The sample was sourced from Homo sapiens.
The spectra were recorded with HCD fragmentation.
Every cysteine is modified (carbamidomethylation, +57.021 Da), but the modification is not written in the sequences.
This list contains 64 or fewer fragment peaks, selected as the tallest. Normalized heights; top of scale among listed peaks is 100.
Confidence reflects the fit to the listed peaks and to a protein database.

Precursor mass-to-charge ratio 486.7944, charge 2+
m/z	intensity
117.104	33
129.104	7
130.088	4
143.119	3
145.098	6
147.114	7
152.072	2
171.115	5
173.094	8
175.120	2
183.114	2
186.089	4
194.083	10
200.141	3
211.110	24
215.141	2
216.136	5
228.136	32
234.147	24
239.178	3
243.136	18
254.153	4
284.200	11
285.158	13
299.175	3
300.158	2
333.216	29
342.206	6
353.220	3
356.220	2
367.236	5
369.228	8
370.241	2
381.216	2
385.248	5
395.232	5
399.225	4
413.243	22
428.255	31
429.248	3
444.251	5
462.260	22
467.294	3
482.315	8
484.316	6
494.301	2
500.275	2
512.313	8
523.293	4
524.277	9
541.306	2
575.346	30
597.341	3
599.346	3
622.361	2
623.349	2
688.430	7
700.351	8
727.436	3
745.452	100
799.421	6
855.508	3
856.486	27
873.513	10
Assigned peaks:
- 745.45: y7
- 228.14: b2
- 428.26: y8-H2O²⁺
- 575.35: y5
- 333.22: y3
- 856.49: y8-NH3
- 234.15: y2
- 211.11: b2-NH3
- 462.26: y4
- 413.24: GILE internal
- 243.14: LE internal
- 285.16: b3
- 284.20: GIL internal
- 873.51: y8
- 688.43: y6
- 129.10: y1-H2O
- 147.11: y1
- 342.21: LEV internal
- 444.25: y4-H2O
- 216.14: y2-H2O
- 171.12: GI internal
- 186.09: QG internal
- 130.09: y1-NH3
- 143.12: GI-CO internal
- 855.51: y8-H2O
- 200.14: a2
- 299.18: QGI internal
- 727.44: y7-H2O
- 381.22: b4-NH3
- 215.14: LE-CO internal
- 622.36: b6-H2O
- 623.35: b6-NH3
- 356.22: ILE internal
- 494.30: b5-NH3
Peptide: VQGILEVSK
Estimated confidence: 0.99
Elemental formula: C43H77N11O14; Calculated mass: 971.5651 Da; Error: +9.3 ppm; Measured neutral mass: 971.574 Da